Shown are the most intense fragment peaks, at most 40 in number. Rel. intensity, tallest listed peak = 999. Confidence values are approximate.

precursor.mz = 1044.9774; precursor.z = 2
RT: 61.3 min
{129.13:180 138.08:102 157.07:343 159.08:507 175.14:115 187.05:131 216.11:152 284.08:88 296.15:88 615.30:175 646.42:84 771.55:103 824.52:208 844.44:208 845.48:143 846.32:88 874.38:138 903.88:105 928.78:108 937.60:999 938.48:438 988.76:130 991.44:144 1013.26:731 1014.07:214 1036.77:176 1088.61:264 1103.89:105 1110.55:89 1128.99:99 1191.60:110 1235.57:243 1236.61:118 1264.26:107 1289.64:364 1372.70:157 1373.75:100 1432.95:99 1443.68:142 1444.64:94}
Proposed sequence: TNPEGFAHFTLSGDYYNR
Reliability: 99%
Modified residues: none | Monoisotopic mass: 2087.9337 Da | Precursor mass error: +3.1 ppm | Intensity explained: 43% | Cleavages seen: 9 of 17 | Source protein: Vacuolar protein sorting 13D (Vps13d, B1ART2) | Position in protein: 2743-2760 | Measured neutral mass: 2087.940 Da | Residues the ladder does not order: T1-N2, P3-E4, G5-F6, T10-L11, S12-D14, Y15-N17
Fragment annotation:
y1-H2O 157.07
y1 175.14
b2 216.11
b3-NH3 296.15
y4 615.30
b6 646.42
y14^2 824.52
y7 874.38
y16^2 937.60
y9 1088.61
y10 1235.57
y10 iso1 1236.61
y11 1372.70
y11 iso1 1373.75
y12 1443.68
y12 iso1 1444.64

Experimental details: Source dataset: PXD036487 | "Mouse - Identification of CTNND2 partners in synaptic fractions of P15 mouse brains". The origin of the sample is Mus musculus. Digestion enzyme: trypsin. Fragmentation by HCD; spectra measured on Orbitrap Fusion. Fragment m/z values are accurate only to about 0.5.